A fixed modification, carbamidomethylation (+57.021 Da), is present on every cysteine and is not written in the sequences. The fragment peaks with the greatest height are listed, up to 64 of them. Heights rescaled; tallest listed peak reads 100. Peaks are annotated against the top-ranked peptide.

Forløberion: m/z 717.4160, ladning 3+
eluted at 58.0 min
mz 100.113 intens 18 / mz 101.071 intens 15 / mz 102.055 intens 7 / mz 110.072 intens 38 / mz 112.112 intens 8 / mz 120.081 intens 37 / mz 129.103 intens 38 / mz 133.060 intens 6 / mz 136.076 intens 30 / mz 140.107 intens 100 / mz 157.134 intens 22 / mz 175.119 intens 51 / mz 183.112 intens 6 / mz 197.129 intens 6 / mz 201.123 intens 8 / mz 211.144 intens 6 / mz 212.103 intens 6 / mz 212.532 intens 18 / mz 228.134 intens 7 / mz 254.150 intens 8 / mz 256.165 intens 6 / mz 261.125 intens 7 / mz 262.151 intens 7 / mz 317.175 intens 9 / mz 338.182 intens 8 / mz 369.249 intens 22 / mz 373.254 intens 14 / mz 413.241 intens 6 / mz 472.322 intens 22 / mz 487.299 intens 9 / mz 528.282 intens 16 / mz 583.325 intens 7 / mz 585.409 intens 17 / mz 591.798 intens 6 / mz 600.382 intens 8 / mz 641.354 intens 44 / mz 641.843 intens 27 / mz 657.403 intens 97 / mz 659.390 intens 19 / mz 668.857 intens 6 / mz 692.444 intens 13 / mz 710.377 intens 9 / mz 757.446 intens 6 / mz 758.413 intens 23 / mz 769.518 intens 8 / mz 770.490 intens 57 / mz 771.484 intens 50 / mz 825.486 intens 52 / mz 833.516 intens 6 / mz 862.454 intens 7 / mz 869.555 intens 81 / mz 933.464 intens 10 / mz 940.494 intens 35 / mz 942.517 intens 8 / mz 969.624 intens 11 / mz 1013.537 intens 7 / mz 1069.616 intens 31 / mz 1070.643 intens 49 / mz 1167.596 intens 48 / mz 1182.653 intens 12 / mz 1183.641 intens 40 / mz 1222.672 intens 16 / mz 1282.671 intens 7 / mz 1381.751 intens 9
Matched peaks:
| m/z | ion |
|---|---|
| 657.403 | y6 |
| 869.555 | y8 |
| 770.490 | y7 |
| 825.486 | b6 |
| 175.119 | y1 |
| 641.354 | b5 |
| 940.494 | b7 |
| 369.249 | int. VVLG |
| 528.282 | b4 |
| 101.071 | immonium Q |
| 487.299 | y4 |
| 600.382 | y5 |
| 102.055 | immonium E |
| 591.798 | b9(2+) |
| 413.241 | b6(2+) |
Possible identities:
  RLEELK[Propionyl]DQNVVLGLAIQR | 0.90
Modified residues: propionylation on K6
Error: +2.0 ppm
Backbone bonds with an ion: 11 of 17
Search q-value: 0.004
From protein: Non-histone protein 10 (NHP10, Q03435)
Residues: 9-26
Species: Saccharomyces cerevisiae
Observed mass: 2149.226 Da

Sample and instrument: The biological source of the sample is Saccharomyces cerevisiae. The proteins were cleaved with trypsin. Which instrument? Q Exactive HF.